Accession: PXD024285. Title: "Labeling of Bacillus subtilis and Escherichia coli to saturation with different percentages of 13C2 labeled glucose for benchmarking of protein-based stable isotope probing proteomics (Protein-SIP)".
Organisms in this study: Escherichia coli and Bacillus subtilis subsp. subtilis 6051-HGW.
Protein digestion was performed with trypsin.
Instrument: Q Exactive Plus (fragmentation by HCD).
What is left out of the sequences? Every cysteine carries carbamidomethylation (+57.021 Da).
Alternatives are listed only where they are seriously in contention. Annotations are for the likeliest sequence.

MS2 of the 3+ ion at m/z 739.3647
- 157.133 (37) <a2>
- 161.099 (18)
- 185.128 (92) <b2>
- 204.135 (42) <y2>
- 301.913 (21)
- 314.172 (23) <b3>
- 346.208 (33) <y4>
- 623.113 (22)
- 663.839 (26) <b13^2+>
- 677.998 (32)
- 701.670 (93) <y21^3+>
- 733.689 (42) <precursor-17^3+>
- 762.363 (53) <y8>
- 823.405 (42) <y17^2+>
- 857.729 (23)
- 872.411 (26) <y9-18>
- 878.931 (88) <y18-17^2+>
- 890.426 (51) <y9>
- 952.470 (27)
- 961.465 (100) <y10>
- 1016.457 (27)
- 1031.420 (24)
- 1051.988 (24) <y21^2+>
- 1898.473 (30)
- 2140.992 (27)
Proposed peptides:
#1 IAEEQGKDAANKAQSEAEAAGK (90%)
Mass error: +0.3 ppm
Matched intensity: 75%
Cleavages seen: 9 of 21
Protein: Isocitrate dehydrogenase [NADP] (icd, P39126)
Residues: 257-278
Protein's organism: Bacillus subtilis